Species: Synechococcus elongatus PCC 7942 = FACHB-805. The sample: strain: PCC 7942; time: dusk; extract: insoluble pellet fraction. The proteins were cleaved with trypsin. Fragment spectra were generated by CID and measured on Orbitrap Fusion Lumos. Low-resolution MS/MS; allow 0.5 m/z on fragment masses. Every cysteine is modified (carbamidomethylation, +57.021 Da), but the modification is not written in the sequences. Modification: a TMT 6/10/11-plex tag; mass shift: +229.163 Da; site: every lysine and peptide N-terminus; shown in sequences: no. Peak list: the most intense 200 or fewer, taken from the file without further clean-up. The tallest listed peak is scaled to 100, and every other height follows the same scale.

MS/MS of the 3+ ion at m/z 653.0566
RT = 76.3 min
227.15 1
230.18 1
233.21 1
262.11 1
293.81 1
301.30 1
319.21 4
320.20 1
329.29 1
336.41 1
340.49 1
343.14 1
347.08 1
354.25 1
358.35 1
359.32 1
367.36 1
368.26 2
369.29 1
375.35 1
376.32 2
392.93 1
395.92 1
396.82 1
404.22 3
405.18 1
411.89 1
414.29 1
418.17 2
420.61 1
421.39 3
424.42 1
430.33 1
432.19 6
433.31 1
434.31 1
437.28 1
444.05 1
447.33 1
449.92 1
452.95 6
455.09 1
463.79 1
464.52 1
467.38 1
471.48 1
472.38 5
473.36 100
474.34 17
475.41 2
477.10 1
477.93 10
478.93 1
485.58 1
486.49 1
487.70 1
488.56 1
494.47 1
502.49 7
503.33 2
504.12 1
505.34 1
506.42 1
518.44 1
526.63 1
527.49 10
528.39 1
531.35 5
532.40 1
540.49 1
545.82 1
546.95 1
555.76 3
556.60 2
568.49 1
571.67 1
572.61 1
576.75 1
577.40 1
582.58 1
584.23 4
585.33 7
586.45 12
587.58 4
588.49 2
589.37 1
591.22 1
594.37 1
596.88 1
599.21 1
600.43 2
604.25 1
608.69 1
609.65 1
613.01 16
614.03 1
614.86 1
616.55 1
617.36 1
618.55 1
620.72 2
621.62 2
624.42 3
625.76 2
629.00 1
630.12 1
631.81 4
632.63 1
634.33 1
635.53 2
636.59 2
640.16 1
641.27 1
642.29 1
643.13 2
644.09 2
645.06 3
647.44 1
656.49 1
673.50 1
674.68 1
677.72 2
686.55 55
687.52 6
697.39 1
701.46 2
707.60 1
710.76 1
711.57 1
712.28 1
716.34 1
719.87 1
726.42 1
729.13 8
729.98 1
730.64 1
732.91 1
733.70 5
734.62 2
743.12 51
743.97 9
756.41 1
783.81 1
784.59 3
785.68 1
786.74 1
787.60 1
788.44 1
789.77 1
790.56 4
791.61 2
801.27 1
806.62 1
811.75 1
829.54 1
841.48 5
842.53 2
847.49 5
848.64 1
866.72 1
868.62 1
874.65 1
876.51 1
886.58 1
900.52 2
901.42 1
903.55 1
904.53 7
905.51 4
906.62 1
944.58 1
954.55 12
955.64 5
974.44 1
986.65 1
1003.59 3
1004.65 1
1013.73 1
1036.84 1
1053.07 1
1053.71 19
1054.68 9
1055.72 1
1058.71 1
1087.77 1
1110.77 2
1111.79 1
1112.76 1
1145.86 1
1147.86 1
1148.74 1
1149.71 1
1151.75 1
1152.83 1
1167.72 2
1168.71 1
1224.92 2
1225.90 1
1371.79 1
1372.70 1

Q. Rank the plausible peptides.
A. ELIAQGIVGGGM[Oxidation]IPK
Probability: 99%

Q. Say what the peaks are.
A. 473.36 y2, 686.55 b12 2+, 743.12 b13 2+, 1053.71 b8, 474.34 y2 13C, 613.01 b11 2+, 586.45 y3, 954.55 b7, 477.93 b7 2+, 527.49 b8 2+, 1054.68 b8 13C, 502.49 y8 2+, 904.53 y7, 585.33 b3, 452.95 y7 2+, 841.48 b6, 472.38 b2, 955.64 b7 13C, 847.49 y6, 905.51 y7 13C, 790.56 y5, 784.59 b5, 555.76 b9 2+, 1003.59 y8, 842.53 b6 13C, 376.32 y1, 791.61 y5 13C, 1004.65 y8 13C, 848.64 y6 13C, 785.68 b5 13C

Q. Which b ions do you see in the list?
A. b2, b3, b5, b6, b7, b8, b9, b11, b12 and b13.

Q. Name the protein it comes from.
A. Acetylglutamate kinase (argB, Q6V1L5), residues 234 to 248.

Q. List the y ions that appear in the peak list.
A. y1, y2, y3, y5, y6, y7 and y8.